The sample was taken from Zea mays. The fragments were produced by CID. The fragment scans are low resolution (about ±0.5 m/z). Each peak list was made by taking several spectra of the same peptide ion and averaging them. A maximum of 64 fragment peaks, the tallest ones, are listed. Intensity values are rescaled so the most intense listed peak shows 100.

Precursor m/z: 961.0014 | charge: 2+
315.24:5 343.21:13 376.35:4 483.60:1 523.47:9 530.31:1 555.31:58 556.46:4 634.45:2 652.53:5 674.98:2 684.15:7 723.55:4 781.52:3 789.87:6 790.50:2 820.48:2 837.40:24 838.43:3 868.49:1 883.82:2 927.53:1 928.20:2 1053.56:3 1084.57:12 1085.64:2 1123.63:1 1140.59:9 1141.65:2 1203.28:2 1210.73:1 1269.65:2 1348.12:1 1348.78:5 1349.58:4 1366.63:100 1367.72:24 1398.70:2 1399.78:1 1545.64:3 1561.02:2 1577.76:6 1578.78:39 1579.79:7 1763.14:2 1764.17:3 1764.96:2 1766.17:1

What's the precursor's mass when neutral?
The m/z less the proton mass (1.00728), all multiplied by 2, is 1919.988 Da.

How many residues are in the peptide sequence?
Peptide length = 13 residues.

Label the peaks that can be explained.
376.35 -> y1 | 523.47 -> y2 | 723.55 -> y4 | 837.40 -> y5 | 1053.56 -> y7 | 1140.59 -> y8 | 1366.63 -> y10 | 684.15 -> y10++ | 1578.78 -> y12 | 789.87 -> y12++ | 343.21 -> b1 | 555.31 -> b3 | 781.52 -> b5 | 868.49 -> b6 | 1084.57 -> b8 | 1398.70 -> b11 | 1545.64 -> b12 | 820.48 -> y5-NH3 | 1348.78 -> y10-H2O | 674.98 -> y10-H2O++ | 315.24 -> a1 | 556.46 -> b3 isotope | 838.43 -> y5 isotope | 1085.64 -> b8 isotope | 1141.65 -> y8 isotope | 1367.72 -> y10 isotope | 1399.78 -> b11 isotope | 1579.79 -> y12 isotope

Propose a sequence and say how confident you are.
(tmt)-IPDPESTDNAEFK(tmt) (confidence 99%)

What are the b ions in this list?
b1, b3, b5, b6, b8, b11 and b12.

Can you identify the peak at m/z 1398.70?
The ion b11 accounts for m/z 1398.70: the first 11 residues (IPDPESTDNAE), charge 1+.

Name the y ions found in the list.
y1, y2, y4, y5, y7, y8, y10 and y12.